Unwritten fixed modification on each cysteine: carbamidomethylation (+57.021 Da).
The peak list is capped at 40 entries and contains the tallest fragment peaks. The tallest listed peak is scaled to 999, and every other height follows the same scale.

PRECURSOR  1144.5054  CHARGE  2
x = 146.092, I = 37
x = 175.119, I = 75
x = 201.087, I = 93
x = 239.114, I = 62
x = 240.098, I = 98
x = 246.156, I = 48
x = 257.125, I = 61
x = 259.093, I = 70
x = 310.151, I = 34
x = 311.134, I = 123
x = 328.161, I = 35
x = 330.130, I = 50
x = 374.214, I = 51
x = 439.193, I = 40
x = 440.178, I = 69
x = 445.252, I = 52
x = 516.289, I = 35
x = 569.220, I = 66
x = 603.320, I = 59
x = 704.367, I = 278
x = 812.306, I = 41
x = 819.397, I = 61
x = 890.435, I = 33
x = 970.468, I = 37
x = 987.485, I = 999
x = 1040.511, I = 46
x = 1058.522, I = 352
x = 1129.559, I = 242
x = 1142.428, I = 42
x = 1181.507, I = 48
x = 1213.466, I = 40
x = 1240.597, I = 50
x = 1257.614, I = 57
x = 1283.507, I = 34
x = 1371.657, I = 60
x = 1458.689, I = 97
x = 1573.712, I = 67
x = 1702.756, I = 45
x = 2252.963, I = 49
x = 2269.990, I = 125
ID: QQAEEEDSNQAAPADTSAAQAR
Reliability: 99%
Alternatives: none in contention
Elemental formula: C89H142N30O41
Calculated mass: 2286.9949 Da
Error: +0.6 ppm
Cleavages seen: 19 of 21
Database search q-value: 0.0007
Order taken from the database: none
Assignments: y1 (175.12); y2 (246.16); y3 (374.21); y4 (445.25); y5 (516.29); y6 (603.32); y7 (704.37); y8 (819.40); y9 (890.44); y10 (987.49); y11 (1058.52); y12 (1129.56); y13 (1257.61); y14 (1371.66); y15 (1458.69); y16 (1573.71); y17 (1702.76); b2 (257.13); b3 (328.16); y11-18 (1040.51); y13-17 (1240.60); b2-18 (239.11); b2-17 (240.10); b3-18 (310.15); b3-17 (311.13); b4-18 (439.19); b4-17 (440.18); b5-17 (569.22); b7-18 (812.31); b10-17 (1142.43); b11-17 (1213.47); b12-18 (1283.51); int(AE) (201.09); int(EE) (259.09); int(AEE) (330.13)

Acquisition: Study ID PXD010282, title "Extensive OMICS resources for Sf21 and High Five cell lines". The study's record names Spodoptera frugiperda and Trichoplusia ni. Proteolysis was carried out with trypsin. The peak lists were processed by MaxQuant, which moves fragments of known charge to their 1+ m/z.